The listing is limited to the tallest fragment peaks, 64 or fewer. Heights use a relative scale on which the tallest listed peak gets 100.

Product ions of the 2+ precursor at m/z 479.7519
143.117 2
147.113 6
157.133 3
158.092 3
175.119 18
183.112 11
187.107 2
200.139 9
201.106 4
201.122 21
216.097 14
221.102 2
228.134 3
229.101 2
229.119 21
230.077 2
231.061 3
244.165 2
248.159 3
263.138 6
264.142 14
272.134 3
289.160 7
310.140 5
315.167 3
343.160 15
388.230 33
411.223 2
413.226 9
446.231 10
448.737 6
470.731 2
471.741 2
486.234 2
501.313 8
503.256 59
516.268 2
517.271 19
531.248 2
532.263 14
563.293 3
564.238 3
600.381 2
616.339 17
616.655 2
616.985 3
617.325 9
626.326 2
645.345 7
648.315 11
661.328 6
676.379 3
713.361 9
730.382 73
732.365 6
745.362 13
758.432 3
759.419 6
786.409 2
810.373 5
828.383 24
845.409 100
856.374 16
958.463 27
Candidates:
1. IDNLDVNR, near certain
Mass error: +1.3 ppm; Bond coverage: 7 of 7; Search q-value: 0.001; Protein's organism: Homo sapiens; Order taken from the database: none
Peaks accounted for: 175.12 -> y1, 289.16 -> y2, 388.23 -> y3, 503.26 -> y4, 616.34 -> y5, 730.38 -> y6, 845.41 -> y7, 229.12 -> b2, 343.16 -> b3, 158.09 -> y1-NH3, 272.13 -> y2-NH3, 486.23 -> y4-NH3, 713.36 -> y6-NH3, 828.38 -> y7-NH3, 201.12 -> a2, 315.17 -> a3, 200.14 -> NL-CO internal, 228.13 -> NL internal, 230.08 -> DN internal

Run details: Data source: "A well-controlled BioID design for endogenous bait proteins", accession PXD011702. The origin of the sample is Homo sapiens. The sample: strain: HCT116; material: cells; treatment: doxorubicin and biotin; dose: doxorubicin 1 µM; biotin 50 µM; time: 24 h; medium: McCoy's 5A with dialyzed FBS; extract: streptavidin enrichment of biotinylated proteins. The proteins were cleaved with trypsin. The instrument was Q Exactive. Multiply charged fragments may be listed at their singly charged m/z, since the data were charge-deconvoluted.